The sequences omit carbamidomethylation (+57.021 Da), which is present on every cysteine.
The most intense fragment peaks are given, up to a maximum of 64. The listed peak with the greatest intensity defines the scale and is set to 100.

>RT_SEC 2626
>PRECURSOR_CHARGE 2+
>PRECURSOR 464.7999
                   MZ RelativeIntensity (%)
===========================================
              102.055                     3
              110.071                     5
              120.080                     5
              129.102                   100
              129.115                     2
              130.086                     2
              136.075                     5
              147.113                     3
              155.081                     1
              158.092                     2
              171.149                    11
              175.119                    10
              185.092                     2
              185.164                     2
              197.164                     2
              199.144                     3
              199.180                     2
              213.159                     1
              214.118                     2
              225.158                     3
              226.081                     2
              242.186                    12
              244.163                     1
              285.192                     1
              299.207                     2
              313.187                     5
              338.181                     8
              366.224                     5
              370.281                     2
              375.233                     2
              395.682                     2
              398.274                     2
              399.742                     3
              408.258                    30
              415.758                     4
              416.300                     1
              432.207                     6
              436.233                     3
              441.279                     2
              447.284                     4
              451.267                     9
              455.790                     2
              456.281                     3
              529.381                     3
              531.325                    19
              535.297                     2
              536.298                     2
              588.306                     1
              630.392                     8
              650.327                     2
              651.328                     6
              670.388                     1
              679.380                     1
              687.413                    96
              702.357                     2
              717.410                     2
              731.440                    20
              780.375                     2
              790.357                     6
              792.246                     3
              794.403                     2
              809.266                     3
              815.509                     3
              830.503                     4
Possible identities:
* LKGVGVLSR [99%]
Mods: none
Formula: C41H77N13O11
Calculated mass: 927.5866 Da
Error: -1.4 ppm
Intensity explained: 45%
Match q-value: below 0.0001
Source protein: NADH-quinone oxidoreductase subunit C/D (nuoC, A0A139LF02)
Location: 364-372
Protein's organism: Bacteroides intestinalis
Measured neutral mass: 927.585 Da
Fragment annotation: 687.413 [y7]; 408.258 [y8 2+]; 531.325 [y5]; 242.186 [b2]; 175.119 [y1]; 630.392 [y6]; 313.187 [internal GVGV]; 399.742 [y8-NH3 2+]; 815.509 [y8]; 225.158 [b2-NH3]; 299.207 [b3]; 375.233 [y3]; 214.118 [internal GVG]; 398.274 [b4]; 185.164 [internal VL-CO]; 370.281 [a4]; 158.092 [y1-NH3]; 455.790 [prec-H2O 2+]; 129.115 [imm. R]; 670.388 [y7-NH3]; 213.159 [internal VL]; 285.192 [internal KGV]

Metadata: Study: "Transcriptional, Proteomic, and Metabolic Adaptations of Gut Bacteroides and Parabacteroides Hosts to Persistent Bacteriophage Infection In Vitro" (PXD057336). Protease used: trypsin. Instrument: Orbitrap Exploris 480; fragmentation: HCD.